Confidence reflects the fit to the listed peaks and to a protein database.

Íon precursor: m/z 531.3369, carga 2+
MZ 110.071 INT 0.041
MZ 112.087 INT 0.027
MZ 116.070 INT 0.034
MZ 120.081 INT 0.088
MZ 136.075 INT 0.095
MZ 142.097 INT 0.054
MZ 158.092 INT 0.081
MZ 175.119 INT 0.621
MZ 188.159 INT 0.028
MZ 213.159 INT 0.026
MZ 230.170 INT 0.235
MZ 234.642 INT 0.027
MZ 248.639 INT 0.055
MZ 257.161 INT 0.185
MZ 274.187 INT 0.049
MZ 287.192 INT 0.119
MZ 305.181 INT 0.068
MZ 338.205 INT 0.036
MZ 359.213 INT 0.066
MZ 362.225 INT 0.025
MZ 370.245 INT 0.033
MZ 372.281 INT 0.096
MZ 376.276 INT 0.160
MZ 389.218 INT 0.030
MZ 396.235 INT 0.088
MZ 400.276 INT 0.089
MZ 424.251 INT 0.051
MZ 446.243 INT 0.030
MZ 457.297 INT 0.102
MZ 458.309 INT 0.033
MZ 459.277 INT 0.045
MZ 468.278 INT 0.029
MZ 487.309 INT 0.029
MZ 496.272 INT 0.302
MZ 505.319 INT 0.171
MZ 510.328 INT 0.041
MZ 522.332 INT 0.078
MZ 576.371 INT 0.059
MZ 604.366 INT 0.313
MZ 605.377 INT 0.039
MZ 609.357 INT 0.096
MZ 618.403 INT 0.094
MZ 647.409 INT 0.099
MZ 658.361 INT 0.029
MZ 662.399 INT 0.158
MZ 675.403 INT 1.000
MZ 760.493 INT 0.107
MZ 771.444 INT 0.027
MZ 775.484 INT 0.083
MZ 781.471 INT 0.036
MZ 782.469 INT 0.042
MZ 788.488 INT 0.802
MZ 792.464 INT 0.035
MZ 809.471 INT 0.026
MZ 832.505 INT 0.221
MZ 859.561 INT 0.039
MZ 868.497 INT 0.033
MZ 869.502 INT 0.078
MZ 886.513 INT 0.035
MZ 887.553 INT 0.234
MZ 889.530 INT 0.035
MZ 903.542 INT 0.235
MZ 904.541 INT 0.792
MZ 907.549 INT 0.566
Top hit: [TMT6plex]-GIGFAIVR (0.99)
Modified residues: a TMT 6/10/11-plex tag on the N-terminus
Formula: C47[13C]4H85N12[15N]O11
Precursor error: -0.3 ppm
Intensity explained: 56%
Backbone bonds with an ion: 7 of 7
Observed mass: 1060.659 Da
Fragment assignments:
175.119: y1
274.187: y2
458.309: y4
605.377: y5
662.399: y6
775.484: y7
287.192: b1
400.276: b2
457.297: b3
604.366: b4
675.403: b5
788.488: b6
887.553: b7
158.092: y1-NH3
257.161: y2-NH3
370.245: y3-NH3
372.281: a2
576.371: a4
647.409: a5
760.493: a6
859.561: a7
522.332: p-H2O 2+
213.159: IV internal
389.218: IGFA internal
112.087: R-NH3 immonium
120.081: F immonium
230.170: tag ion

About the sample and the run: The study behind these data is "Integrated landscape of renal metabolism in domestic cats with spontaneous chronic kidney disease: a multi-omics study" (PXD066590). The sample under study is from Felis catus. The enzyme used for digestion was trypsin. MS instrument: Orbitrap Fusion Lumos.